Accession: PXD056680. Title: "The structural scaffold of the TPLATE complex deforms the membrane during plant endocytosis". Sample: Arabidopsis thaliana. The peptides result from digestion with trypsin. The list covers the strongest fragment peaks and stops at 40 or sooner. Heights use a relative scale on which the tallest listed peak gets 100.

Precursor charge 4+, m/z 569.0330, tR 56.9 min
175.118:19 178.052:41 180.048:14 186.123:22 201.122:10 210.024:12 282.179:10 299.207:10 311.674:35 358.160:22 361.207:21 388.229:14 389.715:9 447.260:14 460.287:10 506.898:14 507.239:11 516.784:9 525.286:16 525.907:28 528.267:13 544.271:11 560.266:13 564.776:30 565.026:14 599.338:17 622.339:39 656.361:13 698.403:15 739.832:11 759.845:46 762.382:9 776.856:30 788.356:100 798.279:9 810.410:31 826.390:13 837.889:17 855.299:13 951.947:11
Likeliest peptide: KLEDIVPSSH(cam)NC(cam)DVPHVNR, probability 60%; else KLEDIVPSSHNC(cam)D(cam)VPHVNR, probability 10%
Positional isomers that this scan does not fully resolve.
Precursor neutral mass: 2272.103 Da
Labelled peaks (top candidate): 175.118 y1, 388.229 y3, 525.286 y4, 622.339 y5, 311.674 y5 2+, 361.207 y6 2+, 739.832 y12 2+, 788.356 y13 2+, 525.907 y13 3+, 837.889 y14 2+, 951.947 y16 2+, 599.338 b5, 698.403 b6, 776.856 b13 2+, 826.390 b14 2+, 389.715 b7-NH3 2+, 564.776 parent-NH3 4+, 358.160 int(LED), 565.026 parent-NH3 4+ M+1